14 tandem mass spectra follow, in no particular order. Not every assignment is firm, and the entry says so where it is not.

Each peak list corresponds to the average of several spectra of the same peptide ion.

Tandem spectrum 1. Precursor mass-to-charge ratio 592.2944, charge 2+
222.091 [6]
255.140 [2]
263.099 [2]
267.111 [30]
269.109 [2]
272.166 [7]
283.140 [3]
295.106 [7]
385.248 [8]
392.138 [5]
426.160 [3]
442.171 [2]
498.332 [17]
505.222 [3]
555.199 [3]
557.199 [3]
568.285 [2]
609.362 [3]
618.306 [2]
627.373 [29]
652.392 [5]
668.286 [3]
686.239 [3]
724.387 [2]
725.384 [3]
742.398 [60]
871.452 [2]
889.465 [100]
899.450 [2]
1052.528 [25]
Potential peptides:
* MYFDELLPR: 0.99
Modifications: none
Residues whose order the peaks leave open: P8-R9
Explained peaks: 272.166 = y(2), 385.248 = y(3), 498.332 = y(4), 627.373 = y(5), 742.398 = y(6), 889.465 = y(7), 1052.528 = y(8), 295.106 = b(2), 442.171 = b(3), 557.199 = b(4), 686.239 = b(5), 255.140 = y(2)-NH3, 609.362 = y(5)-H2O, 724.387 = y(6)-H2O, 871.452 = y(7)-H2O, 267.111 = a(2), 263.099 = internal-FD, 392.138 = internal-FDE, 426.160 = internal-YFD, 505.222 = internal-FDEL, 555.199 = internal-YFDE

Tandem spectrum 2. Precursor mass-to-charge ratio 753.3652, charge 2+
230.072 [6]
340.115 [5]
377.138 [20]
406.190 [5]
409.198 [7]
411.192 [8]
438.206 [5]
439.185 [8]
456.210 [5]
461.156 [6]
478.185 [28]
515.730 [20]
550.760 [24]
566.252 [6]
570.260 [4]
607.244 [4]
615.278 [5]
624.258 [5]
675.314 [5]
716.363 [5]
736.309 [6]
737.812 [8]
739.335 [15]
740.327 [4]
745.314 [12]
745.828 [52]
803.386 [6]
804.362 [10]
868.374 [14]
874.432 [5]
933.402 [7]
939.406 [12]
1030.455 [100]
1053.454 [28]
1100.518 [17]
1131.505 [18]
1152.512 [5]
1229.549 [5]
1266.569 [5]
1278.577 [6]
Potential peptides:
* LYEPEASQDALGGR: 0.90
Modifications: none
Residues whose order the peaks leave open: L1-Y2, P4-E5, Q8-R14
Explained peaks: 716.363 = y(7), 803.386 = y(8), 874.432 = y(9), 1100.518 = y(11), 550.760 = y(11)++, 1229.549 = y(12), 615.278 = y(12)++, 406.190 = b(3)

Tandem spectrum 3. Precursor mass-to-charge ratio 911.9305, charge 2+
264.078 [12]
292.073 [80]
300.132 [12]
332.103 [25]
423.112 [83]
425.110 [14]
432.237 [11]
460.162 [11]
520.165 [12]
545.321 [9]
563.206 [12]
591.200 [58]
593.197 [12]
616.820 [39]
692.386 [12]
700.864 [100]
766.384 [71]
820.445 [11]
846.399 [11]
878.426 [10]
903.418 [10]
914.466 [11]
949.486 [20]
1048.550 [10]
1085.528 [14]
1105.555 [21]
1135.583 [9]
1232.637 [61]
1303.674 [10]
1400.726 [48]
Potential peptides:
* MC[Carbamidomethyl]MPAPSVEQFIDAVK: 0.99
Modifications: carbamidomethylation on C2
Residues whose order the peaks leave open: D13-K16
Explained peaks: 432.237 = y(4), 545.321 = y(5), 692.386 = y(6), 820.445 = y(7), 949.486 = y(8), 1048.550 = y(9), 1135.583 = y(10), 1232.637 = y(11), 616.820 = y(11)++, 1303.674 = y(12), 1400.726 = y(13), 700.864 = y(13)++, 766.384 = y(14)++, 846.399 = y(15)++, 292.073 = b(2), 423.112 = b(3), 520.165 = b(4), 591.200 = b(5), 264.078 = a(2), 563.206 = a(5), 300.132 = internal-MPA, 460.162 = internal-C[Carbamidomethyl]MPA

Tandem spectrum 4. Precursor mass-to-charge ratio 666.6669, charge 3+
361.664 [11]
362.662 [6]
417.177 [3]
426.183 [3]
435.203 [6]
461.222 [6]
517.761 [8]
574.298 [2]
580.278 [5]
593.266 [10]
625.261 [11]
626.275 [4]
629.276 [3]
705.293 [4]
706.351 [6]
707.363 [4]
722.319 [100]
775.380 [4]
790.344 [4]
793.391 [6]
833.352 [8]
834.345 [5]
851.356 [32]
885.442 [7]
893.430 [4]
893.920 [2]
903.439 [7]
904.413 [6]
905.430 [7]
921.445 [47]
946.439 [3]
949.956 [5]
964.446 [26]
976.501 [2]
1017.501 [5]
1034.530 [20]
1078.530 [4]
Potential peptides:
* NNINHISQILEPC[Carbamidomethyl]FGNK: 0.99
Modifications: carbamidomethylation on C13
Residues whose order the peaks leave open: I3-H5, C13-K17
Explained peaks: 625.261 = y(5), 722.319 = y(6), 361.664 = y(6)++, 851.356 = y(7), 426.183 = y(7)++, 964.446 = y(8), 885.442 = y(15)++, 593.266 = b(5), 706.351 = b(6), 793.391 = b(7), 921.445 = b(8), 461.222 = b(8)++, 1034.530 = b(9), 517.761 = b(9)++, 574.298 = b(10)++, 705.293 = y(6)-NH3, 833.352 = y(7)-H2O, 834.345 = y(7)-NH3, 417.177 = y(7)-H2O++, 946.439 = y(8)-H2O, 775.380 = b(7)-H2O, 903.439 = b(8)-H2O, 904.413 = b(8)-NH3, 1017.501 = b(9)-NH3, 626.275 = y(5) M+1, 707.363 = b(6) M+1, 905.430 = b(8)-NH3 M+1

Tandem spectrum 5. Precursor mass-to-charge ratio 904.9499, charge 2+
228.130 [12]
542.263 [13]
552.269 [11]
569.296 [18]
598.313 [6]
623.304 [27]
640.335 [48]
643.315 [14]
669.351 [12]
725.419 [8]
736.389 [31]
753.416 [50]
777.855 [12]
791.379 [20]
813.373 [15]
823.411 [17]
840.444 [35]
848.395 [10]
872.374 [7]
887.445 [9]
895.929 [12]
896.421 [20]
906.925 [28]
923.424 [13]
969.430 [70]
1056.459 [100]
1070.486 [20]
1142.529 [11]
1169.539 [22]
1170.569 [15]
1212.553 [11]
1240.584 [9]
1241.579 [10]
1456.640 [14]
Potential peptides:
* LNVGGQAISPGGDTGFYR: 0.99
Modifications: none
Residues whose order the peaks leave open: V3-Q6, G11-D13, G15-R18
Explained peaks: 542.263 = y(4), 643.315 = y(5), 872.374 = y(8), 969.430 = y(9), 1056.459 = y(10), 1169.539 = y(11), 1240.584 = y(12), 791.379 = y(16)++, 848.395 = y(17)++, 228.130 = b(2), 569.296 = b(6), 640.335 = b(7), 753.416 = b(8), 840.444 = b(9), 552.269 = b(6)-NH3, 623.304 = b(7)-NH3, 736.389 = b(8)-NH3, 823.411 = b(9)-NH3, 725.419 = a(8), 895.929 = precursor-H2O++, 896.421 = precursor-NH3++, 1241.579 = y(12) M+1

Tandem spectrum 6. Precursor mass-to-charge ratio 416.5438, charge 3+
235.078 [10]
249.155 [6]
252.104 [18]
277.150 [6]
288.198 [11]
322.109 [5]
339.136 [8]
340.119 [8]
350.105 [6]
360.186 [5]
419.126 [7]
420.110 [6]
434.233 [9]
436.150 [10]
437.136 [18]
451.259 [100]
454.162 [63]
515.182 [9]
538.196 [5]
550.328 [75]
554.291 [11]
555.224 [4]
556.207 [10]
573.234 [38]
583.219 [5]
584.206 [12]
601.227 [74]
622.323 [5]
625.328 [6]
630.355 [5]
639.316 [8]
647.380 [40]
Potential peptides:
* NHSDFPVYLR: 0.99
Modifications: none
Residues whose order the peaks leave open: N1-H2, L9-R10
Explained peaks: 288.198 = y(2), 451.259 = y(3), 550.328 = y(4), 647.380 = y(5), 252.104 = b(2), 339.136 = b(3), 454.162 = b(4), 601.227 = b(5), 434.233 = y(3)-NH3, 630.355 = y(5)-NH3, 235.078 = b(2)-NH3, 322.109 = b(3)-NH3, 436.150 = b(4)-H2O, 437.136 = b(4)-NH3, 583.219 = b(5)-H2O, 584.206 = b(5)-NH3, 573.234 = a(5), 249.155 = internal-YL-CO, 277.150 = internal-YL, 340.119 = internal-HSD, 360.186 = internal-PVY

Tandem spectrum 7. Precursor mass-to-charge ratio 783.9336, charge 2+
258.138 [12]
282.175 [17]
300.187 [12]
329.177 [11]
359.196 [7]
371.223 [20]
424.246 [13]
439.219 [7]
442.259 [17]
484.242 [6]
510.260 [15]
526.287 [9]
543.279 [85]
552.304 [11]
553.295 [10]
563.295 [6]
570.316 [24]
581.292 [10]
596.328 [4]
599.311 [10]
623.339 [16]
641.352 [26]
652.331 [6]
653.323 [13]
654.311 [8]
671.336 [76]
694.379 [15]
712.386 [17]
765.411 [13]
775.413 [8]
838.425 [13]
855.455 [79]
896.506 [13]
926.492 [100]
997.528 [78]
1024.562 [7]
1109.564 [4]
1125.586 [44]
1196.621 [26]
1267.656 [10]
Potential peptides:
* LSVAAQAAAIQPSSPR: 0.99
Modifications: none
Residues whose order the peaks leave open: L1-V3, A9-I10, P12-S13, S14-R16
Explained peaks: 359.196 = y(3), 543.279 = y(5), 671.336 = y(6), 855.455 = y(8), 926.492 = y(9), 997.528 = y(10), 1125.586 = y(11), 563.295 = y(11)++, 1196.621 = y(12), 1267.656 = y(13), 300.187 = b(3), 371.223 = b(4), 442.259 = b(5), 570.316 = b(6), 641.352 = b(7), 712.386 = b(8), 896.506 = b(10), 1024.562 = b(11), 653.323 = y(6)-H2O, 654.311 = y(6)-NH3, 838.425 = y(8)-NH3, 282.175 = b(3)-H2O, 424.246 = b(5)-H2O, 552.304 = b(6)-H2O, 623.339 = b(7)-H2O, 694.379 = b(8)-H2O, 765.411 = b(9)-H2O, 775.413 = precursor-NH3++, 258.138 = internal-SVA, 329.177 = internal-SVAA

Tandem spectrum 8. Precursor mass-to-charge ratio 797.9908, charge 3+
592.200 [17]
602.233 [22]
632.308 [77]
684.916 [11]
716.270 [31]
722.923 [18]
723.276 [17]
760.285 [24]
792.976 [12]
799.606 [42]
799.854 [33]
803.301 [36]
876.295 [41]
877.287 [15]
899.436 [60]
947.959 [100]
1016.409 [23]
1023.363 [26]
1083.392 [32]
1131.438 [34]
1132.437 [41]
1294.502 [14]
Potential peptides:
* LLDEGHFSYFC[Carbamidomethyl]FC[Carbamidomethyl]DEC[Carbamidomethyl]HR: 0.90
Modifications: carbamidomethylation on C11, carbamidomethylation on C13 and carbamidomethylation on C16
Residues whose order the peaks leave open: D3-F10, D14-R18
Explained peaks: 716.270 = y(5), 876.295 = y(6), 1023.363 = y(7), 592.200 = y(8)++, 1083.392 = y(16)++, 760.285 = y(17)+++, 877.287 = y(6) M+1

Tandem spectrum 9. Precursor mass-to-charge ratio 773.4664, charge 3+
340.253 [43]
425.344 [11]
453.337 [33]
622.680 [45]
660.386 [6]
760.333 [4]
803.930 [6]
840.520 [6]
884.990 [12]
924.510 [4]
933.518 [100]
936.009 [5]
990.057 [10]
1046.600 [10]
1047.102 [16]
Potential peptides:
* LILLPPSSTPPPHKPVLVGDLK: 0.60
Explained peaks: 884.990 = y(17)++, 933.518 = y(18)++, 990.057 = y(19)++, 1046.600 = y(20)++, 340.253 = b(3), 453.337 = b(4), 924.510 = y(18)-H2O++, 425.344 = a(4), 1047.102 = y(20)++ M+1

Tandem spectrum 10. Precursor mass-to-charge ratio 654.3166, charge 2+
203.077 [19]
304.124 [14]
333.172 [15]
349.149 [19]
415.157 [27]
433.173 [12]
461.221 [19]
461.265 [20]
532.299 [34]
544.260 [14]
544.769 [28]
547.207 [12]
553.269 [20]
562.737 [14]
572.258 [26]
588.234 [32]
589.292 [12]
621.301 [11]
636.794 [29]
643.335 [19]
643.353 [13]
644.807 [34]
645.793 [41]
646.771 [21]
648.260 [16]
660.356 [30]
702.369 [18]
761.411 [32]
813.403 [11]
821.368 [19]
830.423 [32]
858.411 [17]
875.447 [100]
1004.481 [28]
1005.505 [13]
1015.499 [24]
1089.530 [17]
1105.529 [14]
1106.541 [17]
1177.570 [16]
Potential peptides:
* MATENTQAGGSLK: 0.99
Modifications: none
Residues whose order the peaks leave open: M1-A2, G9-K13
Explained peaks: 461.265 = y(5), 532.299 = y(6), 660.356 = y(7), 761.411 = y(8), 875.447 = y(9), 1004.481 = y(10), 1105.529 = y(11), 553.269 = y(11)++, 203.077 = b(2), 304.124 = b(3), 433.173 = b(4), 547.207 = b(5), 648.260 = b(6), 643.335 = y(7)-NH3, 858.411 = y(9)-NH3, 544.260 = y(11)-H2O++, 415.157 = b(4)-H2O, 645.793 = precursor-NH3++, 1106.541 = y(11) M+1

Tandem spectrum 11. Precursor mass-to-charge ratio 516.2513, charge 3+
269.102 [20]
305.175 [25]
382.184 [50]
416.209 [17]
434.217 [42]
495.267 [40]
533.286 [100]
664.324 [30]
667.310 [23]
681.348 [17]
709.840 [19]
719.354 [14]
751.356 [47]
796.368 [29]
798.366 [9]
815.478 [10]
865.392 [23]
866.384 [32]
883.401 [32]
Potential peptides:
* MHILWDSMVETGK: 0.99
Modifications: none
Residues whose order the peaks leave open: M1-H2, T11-K13
Explained peaks: 305.175 = y(3), 434.217 = y(4), 533.286 = y(5), 664.324 = y(6), 751.356 = y(7), 866.384 = y(8), 269.102 = b(2), 382.184 = b(3), 495.267 = b(4), 681.348 = b(5), 796.368 = b(6), 883.401 = b(7), 416.209 = y(4)-H2O, 865.392 = b(7)-H2O

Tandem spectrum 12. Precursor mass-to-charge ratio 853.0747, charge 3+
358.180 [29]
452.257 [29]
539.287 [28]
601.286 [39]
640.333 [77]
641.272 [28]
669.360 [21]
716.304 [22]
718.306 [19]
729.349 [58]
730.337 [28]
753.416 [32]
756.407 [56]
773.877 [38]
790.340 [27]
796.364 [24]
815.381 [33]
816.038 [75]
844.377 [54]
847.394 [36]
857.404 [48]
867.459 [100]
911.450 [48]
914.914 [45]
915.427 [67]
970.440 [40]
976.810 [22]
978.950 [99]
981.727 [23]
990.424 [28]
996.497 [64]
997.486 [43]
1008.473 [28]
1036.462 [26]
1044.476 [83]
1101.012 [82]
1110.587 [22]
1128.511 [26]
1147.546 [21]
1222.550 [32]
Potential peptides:
* LGN[Deamidated]ALMQDPAMSSMLENLTSPAHK: 0.99
Modifications: deamidation on N3
Residues whose order the peaks leave open: N3-A4, P9-L15, P21-K24
Explained peaks: 452.257 = y(4), 539.287 = y(5), 640.333 = y(6), 753.416 = y(7), 867.459 = y(8), 996.497 = y(9), 857.404 = y(16)++, 914.914 = y(17)++, 978.950 = y(18)++, 1044.476 = y(19)++, 1101.012 = y(20)++, 796.364 = y(22)+++, 1222.550 = y(23)++, 815.381 = y(23)+++, 601.286 = b(6), 729.349 = b(7), 844.377 = b(8), 970.440 = y(18)-NH3++, 847.394 = precursor-NH3+++, 915.427 = y(17)++ M+1, 997.486 = y(9) M+1

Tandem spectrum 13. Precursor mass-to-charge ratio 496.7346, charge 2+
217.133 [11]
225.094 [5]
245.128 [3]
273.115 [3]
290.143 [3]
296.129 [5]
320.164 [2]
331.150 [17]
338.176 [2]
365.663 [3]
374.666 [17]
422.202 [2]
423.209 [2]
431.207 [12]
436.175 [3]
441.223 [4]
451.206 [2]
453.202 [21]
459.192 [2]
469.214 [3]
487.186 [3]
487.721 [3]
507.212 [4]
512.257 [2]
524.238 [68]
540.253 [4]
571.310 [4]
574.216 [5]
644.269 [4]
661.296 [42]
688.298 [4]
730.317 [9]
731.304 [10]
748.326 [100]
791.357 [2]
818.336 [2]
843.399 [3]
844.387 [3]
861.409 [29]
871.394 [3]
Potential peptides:
* MLSHAYDR: 0.99
Modifications: none
Residues whose order the peaks leave open: none
Explained peaks: 290.143 = y(2), 453.202 = y(3), 524.238 = y(4), 661.296 = y(5), 331.150 = y(5)++, 748.326 = y(6), 374.666 = y(6)++, 861.409 = y(7), 431.207 = y(7)++, 245.128 = b(2), 469.214 = b(4), 540.253 = b(5), 818.336 = b(7), 273.115 = y(2)-NH3, 436.175 = y(3)-NH3, 507.212 = y(4)-NH3, 644.269 = y(5)-NH3, 730.317 = y(6)-H2O, 731.304 = y(6)-NH3, 365.663 = y(6)-H2O++, 843.399 = y(7)-H2O, 844.387 = y(7)-NH3, 422.202 = y(7)-H2O++, 451.206 = b(4)-H2O, 217.133 = a(2), 441.223 = a(4), 512.257 = a(5), 487.721 = precursor-H2O++, 225.094 = internal-SH, 296.129 = internal-SHA, 320.164 = internal-LSH-H2O, 338.176 = internal-LSH, 459.192 = internal-SHAY, 487.186 = internal-HAYD

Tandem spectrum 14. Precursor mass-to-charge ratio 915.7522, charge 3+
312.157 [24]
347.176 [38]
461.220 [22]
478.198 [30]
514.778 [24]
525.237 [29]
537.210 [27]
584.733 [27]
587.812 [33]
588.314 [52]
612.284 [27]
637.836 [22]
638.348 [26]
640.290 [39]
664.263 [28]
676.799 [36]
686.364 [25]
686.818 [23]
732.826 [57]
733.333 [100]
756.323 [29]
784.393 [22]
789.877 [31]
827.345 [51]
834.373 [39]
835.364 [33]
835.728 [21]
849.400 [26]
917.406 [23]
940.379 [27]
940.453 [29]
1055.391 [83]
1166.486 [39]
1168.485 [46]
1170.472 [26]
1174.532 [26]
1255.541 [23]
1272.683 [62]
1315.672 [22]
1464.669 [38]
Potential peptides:
* NAPVDTDNPQNGQILLDFEDAMGDR: 0.90
Modifications: none
Residues whose order the peaks leave open: N1-N8, P9-N11, G12-I14, F18-E19, D20-A21, G23-R25
Explained peaks: 347.176 = y(3), 478.198 = y(4), 664.263 = y(6), 940.379 = y(8), 1055.391 = y(9), 1168.485 = y(10), 584.733 = y(10)++, 827.345 = b(8), 1166.486 = b(11), 1464.669 = b(14), 312.157 = internal-PVD, 525.237 = internal-PQNGQ

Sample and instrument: Organism: Zea mays. The peptide ions were fragmented by CID.